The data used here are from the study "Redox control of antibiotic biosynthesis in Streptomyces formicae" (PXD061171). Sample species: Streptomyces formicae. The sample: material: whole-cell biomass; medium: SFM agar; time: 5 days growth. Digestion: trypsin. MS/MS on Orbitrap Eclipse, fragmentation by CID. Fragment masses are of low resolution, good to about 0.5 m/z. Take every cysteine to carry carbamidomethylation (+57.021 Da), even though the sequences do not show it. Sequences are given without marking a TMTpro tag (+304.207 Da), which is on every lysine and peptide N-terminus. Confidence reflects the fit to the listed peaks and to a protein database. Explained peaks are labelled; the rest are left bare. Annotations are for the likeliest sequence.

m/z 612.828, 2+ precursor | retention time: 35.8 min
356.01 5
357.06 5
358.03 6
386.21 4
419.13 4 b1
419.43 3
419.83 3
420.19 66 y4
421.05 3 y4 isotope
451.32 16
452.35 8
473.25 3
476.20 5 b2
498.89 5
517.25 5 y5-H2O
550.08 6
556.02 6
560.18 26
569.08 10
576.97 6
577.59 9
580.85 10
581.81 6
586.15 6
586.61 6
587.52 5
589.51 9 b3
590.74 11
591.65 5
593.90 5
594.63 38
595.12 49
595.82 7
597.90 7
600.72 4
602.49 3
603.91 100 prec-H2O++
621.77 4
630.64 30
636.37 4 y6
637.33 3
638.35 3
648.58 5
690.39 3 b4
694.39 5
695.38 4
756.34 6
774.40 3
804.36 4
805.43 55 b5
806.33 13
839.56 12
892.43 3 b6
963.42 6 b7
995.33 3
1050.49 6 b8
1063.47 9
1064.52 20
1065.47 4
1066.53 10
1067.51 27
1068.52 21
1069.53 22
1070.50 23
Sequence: NGITDSASR
Confidence: 99%
Molecular formula: C43[13C]7H86N14[15N]2O19; Calculated mass: 1223.6431 Da; Share of listed intensity explained: 34%; Source protein: Maleylpyruvate isomerase, mycothiol-dependent (KY5_1889, A0A291Q5Z9); Position in protein: 148-156; Organism: Streptomyces formicae; Neutral mass: 1223.641 Da; Residues the ladder does not order: none